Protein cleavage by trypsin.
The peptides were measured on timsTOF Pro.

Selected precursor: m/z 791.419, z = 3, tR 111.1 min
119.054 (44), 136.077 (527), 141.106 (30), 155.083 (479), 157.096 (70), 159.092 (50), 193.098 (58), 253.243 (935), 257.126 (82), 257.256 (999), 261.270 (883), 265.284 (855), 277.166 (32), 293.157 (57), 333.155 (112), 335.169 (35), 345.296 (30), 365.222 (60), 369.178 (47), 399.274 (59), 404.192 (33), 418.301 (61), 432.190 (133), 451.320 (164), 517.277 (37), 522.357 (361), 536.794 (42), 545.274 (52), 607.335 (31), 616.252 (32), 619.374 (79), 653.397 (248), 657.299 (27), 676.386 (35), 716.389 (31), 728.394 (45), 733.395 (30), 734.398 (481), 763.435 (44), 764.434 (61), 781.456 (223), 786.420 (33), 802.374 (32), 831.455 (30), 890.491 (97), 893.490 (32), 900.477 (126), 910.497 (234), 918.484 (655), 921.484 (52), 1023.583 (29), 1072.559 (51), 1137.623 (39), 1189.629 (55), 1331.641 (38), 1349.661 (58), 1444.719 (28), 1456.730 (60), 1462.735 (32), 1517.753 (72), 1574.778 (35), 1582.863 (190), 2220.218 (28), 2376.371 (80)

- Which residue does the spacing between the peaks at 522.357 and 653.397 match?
  Here the gap is 131.040, a match for methionine (M) with its residue mass of 131.040.

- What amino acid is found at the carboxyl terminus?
  Lysine [K].

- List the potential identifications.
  {"(tmtpro)-ISNDPSPGYNIEQMAK(tmtpro)": "99%"}

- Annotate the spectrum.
  b6: 918.484
imm(Y): 136.077
b4: 734.398
y2: 522.357
y3: 653.397
y5: 910.497
y4: 781.456
y1: 451.320
internal PGYN: 432.190
b6-18: 900.477
a6: 890.491
b3: 619.374
b1: 418.301
y4-17: 764.434
b10: 1349.661
internal PGYNI: 545.274
b8: 1072.559
y7: 1137.623
b12-17: 1574.778
b4-18: 716.389
b5: 831.455
y6: 1023.583